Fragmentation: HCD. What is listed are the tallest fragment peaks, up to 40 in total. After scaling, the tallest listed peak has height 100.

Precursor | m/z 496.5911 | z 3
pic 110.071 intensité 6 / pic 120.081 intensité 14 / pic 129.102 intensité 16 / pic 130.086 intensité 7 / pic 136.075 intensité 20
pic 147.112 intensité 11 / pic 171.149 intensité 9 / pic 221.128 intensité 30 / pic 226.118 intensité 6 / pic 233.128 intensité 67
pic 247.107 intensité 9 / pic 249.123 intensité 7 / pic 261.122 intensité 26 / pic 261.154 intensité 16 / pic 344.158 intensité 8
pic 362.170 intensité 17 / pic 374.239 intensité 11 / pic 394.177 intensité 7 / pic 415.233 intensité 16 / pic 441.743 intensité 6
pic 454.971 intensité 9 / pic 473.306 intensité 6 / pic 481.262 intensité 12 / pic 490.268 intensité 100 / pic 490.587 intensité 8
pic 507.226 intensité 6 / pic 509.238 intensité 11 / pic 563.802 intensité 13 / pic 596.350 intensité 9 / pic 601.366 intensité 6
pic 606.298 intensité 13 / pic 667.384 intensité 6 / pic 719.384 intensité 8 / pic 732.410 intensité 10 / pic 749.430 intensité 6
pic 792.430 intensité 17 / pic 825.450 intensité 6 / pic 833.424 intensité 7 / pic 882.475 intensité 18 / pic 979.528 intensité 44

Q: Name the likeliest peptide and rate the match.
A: PYTFPGGTGHVINK
ID confidence: confident, 99%

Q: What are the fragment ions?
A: 147.11 = y1, 261.15 = y2, 374.24 = y3, 473.31 = y4, 667.38 = y6, 825.45 = y8, 882.48 = y9, 441.74 = y9^2+, 979.53 = y10, 490.27 = y10^2+, 563.80 = y11^2+, 261.12 = b2, 362.17 = b3, 509.24 = b4, 129.10 = y1-H2O, 130.09 = y1-NH3, 481.26 = y10-H2O^2+, 344.16 = b3-H2O, 233.13 = a2, 490.59 = parent-H2O^3+, 221.13 = int. TF-CO, 249.12 = int. TF, 507.23 = int. PGGTGH, 110.07 = immonium H, 120.08 = immonium F, 136.08 = immonium Y

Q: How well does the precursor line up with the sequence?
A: Since the calculated m/z is 496.5929, the error works out to -3.6 ppm.

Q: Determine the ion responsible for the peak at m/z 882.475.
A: The annotation at m/z 882.475 is y9, which stands for the last 9 residues (GGTGHVINK), charge 1+.

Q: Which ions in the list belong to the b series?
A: b2, b3 and b4.